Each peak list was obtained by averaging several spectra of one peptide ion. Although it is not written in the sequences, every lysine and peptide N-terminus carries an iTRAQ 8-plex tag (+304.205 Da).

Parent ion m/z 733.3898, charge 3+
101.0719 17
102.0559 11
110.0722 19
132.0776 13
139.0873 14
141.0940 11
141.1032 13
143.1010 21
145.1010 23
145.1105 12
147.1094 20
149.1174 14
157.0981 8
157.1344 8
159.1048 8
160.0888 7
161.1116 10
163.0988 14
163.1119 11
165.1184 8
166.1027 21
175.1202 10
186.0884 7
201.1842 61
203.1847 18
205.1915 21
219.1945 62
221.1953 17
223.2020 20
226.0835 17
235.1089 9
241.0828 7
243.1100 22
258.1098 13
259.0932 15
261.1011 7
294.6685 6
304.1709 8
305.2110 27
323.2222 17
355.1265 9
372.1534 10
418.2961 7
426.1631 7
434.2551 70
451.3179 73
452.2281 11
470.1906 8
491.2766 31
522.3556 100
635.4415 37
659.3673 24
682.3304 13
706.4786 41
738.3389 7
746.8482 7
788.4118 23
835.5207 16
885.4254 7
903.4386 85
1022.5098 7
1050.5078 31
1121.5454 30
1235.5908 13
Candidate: EGPAEDFANQEAIAK - 99%
Modifications: only the fixed ones
Chemical formula: C82[13C]14H152N24[15N]2O32
Calculated monoisotopic mass: 2197.1476 Da
Cleavages seen: 13 of 14
Residues whose order the peaks leave open: P3-A4
What each peak is: {"y1": 451.3179, "y2": 522.3556, "y3": 635.4415, "y4": 706.4786, "y5": 835.5207, "b1": 434.2551, "b2": 491.2766, "b4": 659.3673, "b5": 788.4118, "b6": 903.4386, "b7": 1050.5078, "b8": 1121.5454, "b9": 1235.5908, "b6-H2O": 885.4254, "a7": 1022.5098, "int. AN": 186.0884, "int. NQ": 243.1100, "int. QE": 258.1098, "int. NQE": 372.1534, "Imm-Q": 101.0719, "Imm-E": 102.0559, "cleaved tag": 305.2110}

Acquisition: The sample under study is from Escherichia coli. Fragmentation mode: HCD.